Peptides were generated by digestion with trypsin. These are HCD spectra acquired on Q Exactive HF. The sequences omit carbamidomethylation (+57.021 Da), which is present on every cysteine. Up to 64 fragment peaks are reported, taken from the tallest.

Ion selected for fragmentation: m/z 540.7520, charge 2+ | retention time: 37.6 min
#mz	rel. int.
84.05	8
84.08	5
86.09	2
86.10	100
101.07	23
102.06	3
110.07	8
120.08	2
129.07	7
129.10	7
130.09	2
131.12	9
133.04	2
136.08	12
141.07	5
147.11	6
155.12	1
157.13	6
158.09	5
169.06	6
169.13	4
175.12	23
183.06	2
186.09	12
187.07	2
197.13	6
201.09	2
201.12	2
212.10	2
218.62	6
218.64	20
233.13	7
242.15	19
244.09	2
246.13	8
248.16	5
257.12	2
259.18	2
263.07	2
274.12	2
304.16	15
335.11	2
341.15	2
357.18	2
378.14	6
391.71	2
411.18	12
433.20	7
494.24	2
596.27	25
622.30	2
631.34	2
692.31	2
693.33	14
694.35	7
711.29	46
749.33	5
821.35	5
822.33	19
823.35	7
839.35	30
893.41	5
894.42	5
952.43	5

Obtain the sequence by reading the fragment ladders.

The neutral mass of the precursor (m/z 540.7520, 2+) is 1079.489 Da.

Take water plus a proton (19.018) as the start and read the y series from the C-terminus:
y1 175.12: +156.10 = R
y2 304.16: +129.04 = E
y3 433.20: +129.04 = a gap consistent with E
y4 596.27: +163.07 = Y
y5 711.29: +115.02 = D
y6 839.35: +128.06 = Q
y7 952.43: +113.08 = L/I
The gap from the last y ion to the whole peptide (MH+) is 128.07, which corresponds to a gap (could be Q, or A + G, in either order)

The b series goes from the N-terminus, and its starting value is a proton (1.007):
b ion 129.07: +128.06 = a gap (could be Q, or A + G, in either order)
b ion 242.15: +113.08 = L/I

That gives <gap 128.06>LQDY<gap 129.04>ER; these steps do not settle the rest. Any L could be I.

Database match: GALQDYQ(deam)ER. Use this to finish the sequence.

The gap of 128.06 is GA, calculated 128.059.
The gap of 129.04 is Q(deam), calculated 129.043.
The peptide's calculated mass is 1079.488 Da.

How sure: 99%
Peaks accounted for: 84.05 Imm-E-H2O, 86.10 Imm-L/I, 101.07 a2, 102.06 Imm-E, 129.07 b2, 136.08 Imm-Y, 158.09 y1-NH3, 175.12 y1, 242.15 b3, 244.09 int(QD), 304.16 y2, 357.18 int(LQD), 411.18 y6-H2O²⁺, 433.20 y3, 596.27 y4, 711.29 y5, 821.35 y6-H2O, 822.33 y6-NH3, 839.35 y6, 952.43 y7